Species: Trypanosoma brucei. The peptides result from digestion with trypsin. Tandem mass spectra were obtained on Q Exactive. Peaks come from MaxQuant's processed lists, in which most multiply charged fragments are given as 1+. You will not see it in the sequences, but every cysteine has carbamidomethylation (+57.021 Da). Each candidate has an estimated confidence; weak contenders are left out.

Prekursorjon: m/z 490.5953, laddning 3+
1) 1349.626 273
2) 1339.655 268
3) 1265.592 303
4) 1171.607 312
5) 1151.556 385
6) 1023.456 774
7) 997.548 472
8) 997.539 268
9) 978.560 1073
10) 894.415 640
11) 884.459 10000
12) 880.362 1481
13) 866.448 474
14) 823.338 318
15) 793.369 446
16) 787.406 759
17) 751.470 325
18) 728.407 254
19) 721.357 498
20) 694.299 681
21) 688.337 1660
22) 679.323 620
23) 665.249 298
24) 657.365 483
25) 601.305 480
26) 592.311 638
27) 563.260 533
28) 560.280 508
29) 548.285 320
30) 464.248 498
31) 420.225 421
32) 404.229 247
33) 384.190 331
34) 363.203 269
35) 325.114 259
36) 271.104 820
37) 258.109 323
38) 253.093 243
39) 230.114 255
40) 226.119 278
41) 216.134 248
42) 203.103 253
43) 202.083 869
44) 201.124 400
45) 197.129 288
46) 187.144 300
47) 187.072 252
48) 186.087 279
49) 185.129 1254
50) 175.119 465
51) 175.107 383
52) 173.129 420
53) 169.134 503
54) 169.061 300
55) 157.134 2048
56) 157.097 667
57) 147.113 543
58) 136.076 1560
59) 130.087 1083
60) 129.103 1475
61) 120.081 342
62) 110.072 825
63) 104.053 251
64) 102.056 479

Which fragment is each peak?
110.07 imm H | 157.13 a2 | 169.13 int(PV-CO) | 173.13 int(SL-CO) | 175.12 y1 | 185.13 b2 | 186.09 int(AN) | 197.13 int(PV) | 201.12 int(SL) | 202.08 int(NS) | 363.20 y3 | 464.25 y4 | 601.31 y5 | 688.34 y6 | 787.41 y7 | 866.45 y8-H2O | 884.46 y8 | 997.54 y9 | 1171.61 y11 | 1339.66 y13-NH3

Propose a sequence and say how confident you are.
LANSSLPVSHTSTR
Confidence in the match: 99%

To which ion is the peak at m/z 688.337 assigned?
That peak, m/z 688.337, is y6: the last 6 residues (SHTSTR), charge 1+.

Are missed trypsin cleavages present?
Missed cleavages: none.

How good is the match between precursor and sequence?
Calculation gives m/z 490.5951, hence an error of +0.5 ppm.